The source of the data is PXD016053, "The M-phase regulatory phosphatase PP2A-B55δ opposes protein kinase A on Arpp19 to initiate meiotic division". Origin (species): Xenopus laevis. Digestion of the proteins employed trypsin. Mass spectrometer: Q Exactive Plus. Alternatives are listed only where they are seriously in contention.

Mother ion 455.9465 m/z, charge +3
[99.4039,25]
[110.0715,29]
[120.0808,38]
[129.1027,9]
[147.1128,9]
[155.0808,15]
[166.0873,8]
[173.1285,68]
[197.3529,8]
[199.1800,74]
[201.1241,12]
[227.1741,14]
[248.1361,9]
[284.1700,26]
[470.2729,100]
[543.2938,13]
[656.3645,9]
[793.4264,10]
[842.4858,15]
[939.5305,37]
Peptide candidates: {"ILSLPGFQLLHK": "strong"}
PTMs: none | Formula: C66H108N16O15 | Theoretical neutral mass: 1364.8180 Da | Explained intensity: 87% | Cleavages seen: 5 of 11 | From protein: DNA damage-binding protein 1 (ddb1, Q6P6Z0) | Location: 568-579 | Protein's organism: Xenopus laevis | Observed mass: 1364.818 Da | Order taken from the database: S3-L4, G6-L10
Peaks accounted for: immonium H = 110.0715 | immonium F = 120.0808 | y1-H2O = 129.1027 | y1 = 147.1128 | PG internal = 155.0808 | LS-CO internal = 173.1285 | a2 = 199.1800 | LS internal = 201.1241 | b2 = 227.1741 | y2 = 284.1700 | y8^2+ = 470.2729 | PGFQL internal = 543.2938 | y7 = 842.4858 | y8 = 939.5305